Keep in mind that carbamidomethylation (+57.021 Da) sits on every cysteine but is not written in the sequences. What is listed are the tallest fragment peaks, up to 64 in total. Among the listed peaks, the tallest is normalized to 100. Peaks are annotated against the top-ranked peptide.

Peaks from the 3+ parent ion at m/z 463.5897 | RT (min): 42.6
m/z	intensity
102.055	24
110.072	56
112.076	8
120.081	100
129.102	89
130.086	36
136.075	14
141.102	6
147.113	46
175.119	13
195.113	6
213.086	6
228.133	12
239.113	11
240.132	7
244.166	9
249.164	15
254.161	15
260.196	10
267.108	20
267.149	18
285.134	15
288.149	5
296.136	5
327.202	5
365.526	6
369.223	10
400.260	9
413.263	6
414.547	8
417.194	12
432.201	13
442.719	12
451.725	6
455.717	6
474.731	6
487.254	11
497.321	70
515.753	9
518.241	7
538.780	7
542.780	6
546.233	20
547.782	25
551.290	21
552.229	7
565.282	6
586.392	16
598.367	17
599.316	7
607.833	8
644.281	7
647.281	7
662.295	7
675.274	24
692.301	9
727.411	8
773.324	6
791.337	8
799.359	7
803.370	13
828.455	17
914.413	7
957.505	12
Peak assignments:
m/z 147.113: y1 +K
m/z 260.196: y2 +I
m/z 244.166: y4(2+) +QV
m/z 586.392: y5 +V
m/z 288.149: b2 +RM
m/z 417.194: b3 +E
m/z 546.233: b4 +E
m/z 675.274: b5 +E
m/z 803.370: b6 +K
m/z 451.725: b7(2+) +V
m/z 515.753: b8(2+) +Q
m/z 565.282: b9(2+) +V
m/z 129.102: y1-H2O
m/z 130.086: y1-NH3
m/z 413.263: y7-H2O(2+)
m/z 607.833: y10-H2O(2+)
m/z 442.719: b7-H2O(2+)
m/z 518.241: a4
m/z 647.281: a5
m/z 327.202: internal-VQV
m/z 102.055: imm E
Hits:
1. RMEEEKVQVIK (prob. 99%)
Molecular formula: C59H105N17O19S
Theoretical neutral mass: 1387.7493 Da
Error: -1.5 ppm
Intensity explained: 37%
Protein match: Titin (Ttn, A2ASS6)
Residues: 10081-10091
Precursor neutral mass: 1387.747 Da
Stretches of unproven order: R1-M2
Likely interfering peptide: FFHETETPRPK/3 at m/z 463.57, with b3 432.201, y4 497.321, y5 598.367, b5 662.295, y6 727.411, b6 791.337, y7 828.455, y8 957.505

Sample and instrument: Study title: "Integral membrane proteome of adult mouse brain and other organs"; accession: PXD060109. The sample is from Mus musculus. Recorded for this sample: genotype: wild type; material: skeletal muscle; extract: integral membrane fraction (carbonate-extracted); time: adult. Peptides were generated by digestion with trypsin.